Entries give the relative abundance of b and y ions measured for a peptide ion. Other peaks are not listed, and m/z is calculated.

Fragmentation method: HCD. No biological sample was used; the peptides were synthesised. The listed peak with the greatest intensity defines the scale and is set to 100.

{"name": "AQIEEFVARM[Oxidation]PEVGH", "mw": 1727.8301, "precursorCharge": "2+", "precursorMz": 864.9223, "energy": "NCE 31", "mz": [156.077,200.103,213.098,312.167,313.187,441.209,442.230,538.262,571.272,579.790,596.295,644.311,644.821,685.297,708.832,709.343,718.341,765.375,817.409,829.404,841.398,912.436,1011.504,1044.547,1158.572,1191.583,1287.615,1416.658,1417.678,1516.746,1529.742,1573.768], "rel_int": [90,100,95,35,25,2,13,34,12,3,5,8,3,6,8,7,10,17,6,2,10,26,15,19,13,17,11,13,22,18,8,16], "ion": ["y1","b2","y2","y3","b3","y4","b4","y5","b5","y10^2+","b10^2+","y11^2+","b11^2+","y6","y12^2+","b12^2+","b6","y13^2+","b7","y14^2+","y7","y8","y9","b9","y10","b10","y11","y12","b12","b13","y13","b14"]}

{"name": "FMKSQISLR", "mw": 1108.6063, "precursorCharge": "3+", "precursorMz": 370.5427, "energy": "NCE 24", "mz": [175.119,188.121,244.663,279.116,288.203,311.655,375.235,416.256,481.776,488.319,494.243,616.378,622.302,703.410,735.386,831.505], "rel_int": [15,3,2,4,16,4,100,58,69,28,2,11,17,76,1,8], "ion": ["y1","y3^2+","y4^2+","b2","y2","b5^2+","y3","y7^2+","y8^2+","y4","b4","y5","b5","y6","b6","y7"]}

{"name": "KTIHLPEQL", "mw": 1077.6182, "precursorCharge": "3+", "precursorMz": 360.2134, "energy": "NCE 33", "mz": [132.102,230.150,240.650,260.160,297.192,343.234,345.719,410.240,474.269,480.293,593.377,690.430,819.472], "rel_int": [51,3,7,1,19,6,100,33,1,40,56,1,6], "ion": ["y1","b2","b4^2+","y2","b5^2+","b3","b6^2+","b7^2+","b8^2+","b4","b5","b6","b7"]}

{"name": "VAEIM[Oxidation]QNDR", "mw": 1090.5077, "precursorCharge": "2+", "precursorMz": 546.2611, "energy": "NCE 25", "mz": [171.113,175.119,266.627,290.146,300.155,340.145,396.687,404.189,413.239,461.208,496.727,532.247,560.275,679.283,688.333,792.367,802.376,917.403,921.409,992.447], "rel_int": [83,10,1,9,74,15,29,20,19,46,60,51,10,100,3,65,1,3,73,27], "ion": ["b2","y1","y4^2+","y2","b3","y5^2+","y6^2+","y3","b4","y7^2+","y8^2+","y4","b5","y5","b6","y6","b7","b8","y7","y8"]}

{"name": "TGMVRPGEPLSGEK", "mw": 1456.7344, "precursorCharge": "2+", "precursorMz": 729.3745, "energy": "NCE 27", "mz": [147.113,276.155,290.117,333.177,420.209,545.286,563.290,584.820,591.800,630.346,650.340,656.322,828.403,913.463,925.456,1038.540,1069.564,1125.572,1182.594,1311.636], "rel_int": [45,9,10,36,37,48,8,12,7,69,17,8,100,54,7,47,13,28,22,60], "ion": ["y1","y2","b3","y3","y4","b5","b11^2+","y11^2+","b12^2+","y6","y12^2+","b13^2+","b8","y9","b9","b10","y10","b11","b12","b13"]}

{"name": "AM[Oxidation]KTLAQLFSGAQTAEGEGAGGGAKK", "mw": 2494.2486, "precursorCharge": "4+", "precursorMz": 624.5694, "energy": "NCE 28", "mz": [147.113,219.080,275.208,281.157,316.675,323.188,346.245,347.175,380.705,416.220,437.247,448.222,460.288,480.741,492.574,510.781,516.259,517.309,541.597,554.297,561.307,566.783,579.292,588.346,618.326,630.813,632.344,645.368,666.331,682.356,694.842,738.358,759.733,760.402,768.398,774.410,808.744,811.892,831.432,868.434,873.486,960.474,1020.555,1031.512,1132.559], "rel_int": [4,3,1,1,2,2,1,2,21,3,19,1,1,2,4,5,4,5,9,3,4,8,2,2,4,10,7,7,9,1,42,100,3,22,1,2,1,64,9,19,12,6,1,4,4], "ion": ["y1","b2","y2","b5^2+","b6^2+","y8^2+","y3","b3","b7^2+","y10^2+","b8^2+","b4","y5","y11^2+","y17^3+","b9^2+","y12^2+","y6","y18^3+","b10^2+","b5","y13^2+","y19^3+","y7","b12^2+","y14^2+","b6","y8","y15^2+","b13^2+","y16^2+","y17^2+","y24^3+","b7","b15^2+","y9","y25^3+","y18^2+","y10","y19^2+","b8","y11","b9","y12","y13"]}

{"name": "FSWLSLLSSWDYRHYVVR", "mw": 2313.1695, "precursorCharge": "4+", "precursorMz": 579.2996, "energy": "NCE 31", "mz": [175.119,235.108,268.663,274.187,331.519,337.193,373.256,415.243,421.187,431.888,460.898,489.909,496.775,527.604,534.271,536.319,554.288,565.298,594.309,621.303,632.004,647.328,673.378,690.844,723.041,734.360,790.902,847.444,890.960,947.502,992.542], "rel_int": [8,12,1,1,1,1,2,1,5,2,3,5,36,3,2,2,10,1,2,2,1,15,3,29,1,100,50,15,51,17,1], "ion": ["y1","b2","y4^2+","y2","y7^3+","y5^2+","y3","y6^2+","b3","y9^3+","y10^3+","y11^3+","y7^2+","y12^3+","b4","y4","y8^2+","y13^3+","y14^3+","b5","y15^3+","y9^2+","y5","y10^2+","y17^3+","y11^2+","y12^2+","y13^2+","y14^2+","y15^2+","y7"]}

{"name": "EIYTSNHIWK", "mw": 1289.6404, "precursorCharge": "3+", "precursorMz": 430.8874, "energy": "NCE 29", "mz": [147.113,243.134,292.171,333.192,349.193,392.709,443.233,446.276,524.764,583.335,697.378,784.410,885.458], "rel_int": [34,5,5,41,7,56,100,18,33,19,17,51,31], "ion": ["y1","b2","y4^2+","y2","y5^2+","y6^2+","y7^2+","y3","y8^2+","y4","y5","y6","y7"]}

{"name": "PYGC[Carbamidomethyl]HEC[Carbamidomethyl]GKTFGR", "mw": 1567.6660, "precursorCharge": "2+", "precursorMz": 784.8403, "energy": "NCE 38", "mz": [175.119,232.140,261.123,318.145,379.209,478.175,480.257,546.256,608.352,615.234,626.271,654.782,665.373,736.314,744.277,825.404,904.308,954.446,1091.505,1251.536,1308.557,1471.620], "rel_int": [28,19,24,24,24,8,31,39,12,14,14,34,40,44,15,89,6,100,59,7,49,17], "ion": ["y1","y2","b2","b3","y3","b4","y4","y9^2+","y5","b5","y10^2+","y11^2+","y6","y12^2+","b6","y7","b7","y8","y9","y10","y11","y12"]}

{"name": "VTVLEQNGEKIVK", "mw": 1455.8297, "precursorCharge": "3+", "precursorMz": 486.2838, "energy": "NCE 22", "mz": [147.113,201.123,246.181,300.192,413.276,458.267,487.360,522.788,542.318,579.330,628.864,670.377,673.424,679.388,787.467,915.526,1044.568], "rel_int": [1,22,1,1,1,2,1,13,1,39,100,2,1,45,1,1,2], "ion": ["y1","b2","y2","b3","b4","y8^2+","y4","y9^2+","b5","y10^2+","y11^2+","b6","y6","y12^2+","y7","y8","y9"]}

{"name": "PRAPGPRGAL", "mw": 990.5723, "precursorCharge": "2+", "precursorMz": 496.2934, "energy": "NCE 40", "mz": [132.102,203.139,240.140,254.161,325.198,334.198,366.717,395.228,447.767,479.272,513.314,570.336,667.389,738.426], "rel_int": [35,14,4,63,13,9,26,6,16,55,7,18,98,100], "ion": ["y1","y2","b5^2+","b2","b3","y7^2+","b7^2+","b8^2+","y9^2+","b5","y5","y6","y7","y8"]}

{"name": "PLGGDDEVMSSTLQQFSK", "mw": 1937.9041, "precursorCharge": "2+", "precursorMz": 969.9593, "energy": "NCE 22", "mz": [147.113,211.144,234.145,381.213,440.214,509.272,555.241,637.330,684.284,750.414,783.352,914.392,938.494,1025.526,1156.567,1255.635], "rel_int": [29,32,34,27,47,44,58,31,39,29,75,61,72,100,92,32], "ion": ["y1","b2","y2","y3","b5","y4","b6","y5","b7","y6","b8","b9","y8","y9","y10","y11"]}